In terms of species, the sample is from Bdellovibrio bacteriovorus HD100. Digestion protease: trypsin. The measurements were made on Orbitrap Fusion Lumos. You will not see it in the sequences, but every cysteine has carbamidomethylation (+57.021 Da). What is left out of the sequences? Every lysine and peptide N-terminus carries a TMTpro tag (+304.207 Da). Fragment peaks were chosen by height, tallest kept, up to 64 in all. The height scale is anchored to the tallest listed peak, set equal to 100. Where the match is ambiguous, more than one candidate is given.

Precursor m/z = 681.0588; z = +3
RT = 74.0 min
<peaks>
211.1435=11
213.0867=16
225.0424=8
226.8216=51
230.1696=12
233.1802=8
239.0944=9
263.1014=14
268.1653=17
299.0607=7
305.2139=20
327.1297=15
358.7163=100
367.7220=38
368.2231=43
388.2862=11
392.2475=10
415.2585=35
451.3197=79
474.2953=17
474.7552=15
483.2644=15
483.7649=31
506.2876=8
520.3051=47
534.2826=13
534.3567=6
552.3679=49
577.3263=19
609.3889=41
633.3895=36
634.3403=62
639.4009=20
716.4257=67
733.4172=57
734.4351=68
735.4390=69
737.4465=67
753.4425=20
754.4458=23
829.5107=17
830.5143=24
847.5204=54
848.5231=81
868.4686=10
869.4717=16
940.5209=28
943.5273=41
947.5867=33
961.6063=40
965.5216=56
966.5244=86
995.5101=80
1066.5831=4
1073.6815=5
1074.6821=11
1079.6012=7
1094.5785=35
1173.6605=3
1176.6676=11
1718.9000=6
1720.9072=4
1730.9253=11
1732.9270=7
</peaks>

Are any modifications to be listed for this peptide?
No, none to report.

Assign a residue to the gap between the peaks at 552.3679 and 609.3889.
Here the gap is 57.0210, a match for glycine (G) with its residue mass of 57.0215.

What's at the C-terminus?
Lysine, i.e. K.

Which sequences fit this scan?
1) NSAGVFDVPIGAGTK (almost certain)

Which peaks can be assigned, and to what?
451.32 is y1, 552.37 is y2, 609.39 is y3, 737.45 is y5, 947.59 is y7, 474.30 is y7 2+, 506.29 is b2, 577.33 is b3, 733.42 is b5, 995.51 is b7, 1094.58 is b8, 534.36 is y2-H2O, 1066.58 is a8, 268.17 is int PIG, 305.21 is whole tag
Probably co-isolated: SQITIILPDNSTK, charge 3, m/z 680.07; its peaks: 520.31 is b2, 633.39 is b3, 639.40 is y3, 734.44 is b4, 753.44 is y4, 847.52 is b5, 868.47 is y5, 965.52 is y6, 1073.68 is b7